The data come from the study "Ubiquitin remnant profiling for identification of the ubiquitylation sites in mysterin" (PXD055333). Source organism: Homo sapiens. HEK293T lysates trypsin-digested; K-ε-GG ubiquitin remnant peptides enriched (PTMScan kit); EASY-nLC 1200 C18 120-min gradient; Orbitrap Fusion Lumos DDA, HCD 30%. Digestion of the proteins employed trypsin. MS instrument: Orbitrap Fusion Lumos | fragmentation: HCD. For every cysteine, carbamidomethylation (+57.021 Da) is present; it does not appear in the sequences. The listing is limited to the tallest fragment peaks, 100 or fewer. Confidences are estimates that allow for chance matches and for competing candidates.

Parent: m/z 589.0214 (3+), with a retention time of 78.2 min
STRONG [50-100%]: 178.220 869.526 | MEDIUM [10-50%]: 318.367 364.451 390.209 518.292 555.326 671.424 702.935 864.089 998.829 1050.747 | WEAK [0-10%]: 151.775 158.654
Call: RGLIDVK(gg)PLGVIWGK
Assignment confidence: toss-up
Neutral mass: 1764.042 Da
Fragment annotation: 390.209 y3, 869.526 y8, 555.326 b5